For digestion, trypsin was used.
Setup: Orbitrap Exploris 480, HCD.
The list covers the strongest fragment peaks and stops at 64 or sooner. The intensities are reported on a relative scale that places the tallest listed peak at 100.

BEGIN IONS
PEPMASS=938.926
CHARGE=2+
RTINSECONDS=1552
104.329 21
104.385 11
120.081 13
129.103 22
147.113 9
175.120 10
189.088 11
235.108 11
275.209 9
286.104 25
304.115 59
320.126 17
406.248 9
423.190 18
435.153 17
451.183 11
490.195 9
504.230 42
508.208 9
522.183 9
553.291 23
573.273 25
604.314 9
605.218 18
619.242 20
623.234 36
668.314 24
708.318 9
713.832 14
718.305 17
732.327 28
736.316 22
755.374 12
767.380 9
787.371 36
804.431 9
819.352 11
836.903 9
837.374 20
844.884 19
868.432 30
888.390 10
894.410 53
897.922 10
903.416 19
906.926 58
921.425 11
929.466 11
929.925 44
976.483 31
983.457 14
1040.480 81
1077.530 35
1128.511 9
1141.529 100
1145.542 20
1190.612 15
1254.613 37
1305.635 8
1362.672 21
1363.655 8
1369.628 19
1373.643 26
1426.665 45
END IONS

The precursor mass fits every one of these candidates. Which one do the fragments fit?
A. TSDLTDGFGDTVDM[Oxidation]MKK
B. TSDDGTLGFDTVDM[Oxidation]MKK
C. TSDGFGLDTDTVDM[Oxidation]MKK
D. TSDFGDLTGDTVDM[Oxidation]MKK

Select D (TSDFGDLTGDTVDM[Oxidation]MKK).

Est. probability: 85%
Competing matches: TSDFGDLTGDTVDMM[Oxidation]KK: 15%
Fragment ions for the first candidate: y1 (147.113), y2 (275.209), y3 (406.248), y4 (553.291), y5 (668.314), y6 (767.380), y7 (868.432), y8 (983.457), y9 (1040.480), y10 (1141.529), y11 (1254.613), y12 (1369.628), y13 (1426.665), y13²⁺ (713.832), y14²⁺ (787.371), y15²⁺ (844.884), y16²⁺ (888.390), b2 (189.088), b3 (304.115), b4 (451.183), b5 (508.208), b6 (623.234), b7 (736.316), b8 (837.374), y1-H2O (129.103), y5-CH4SO (604.314), y7-CH4SO (804.431), y9-CH4SO (976.483), y10-CH4SO (1077.530), y11-CH4SO (1190.612), y12-CH4SO (1305.635), y14-CH4SO²⁺ (755.374), b3-H2O (286.104), b5-H2O (490.195), b6-H2O (605.218), b7-H2O (718.305), b8-H2O (819.352), a4 (423.190), precursor-CH4SO²⁺ (906.926), precursor-H2O²⁺ (929.925), internal DFG (320.126), internal DFGD (435.153), imm(F) (120.081)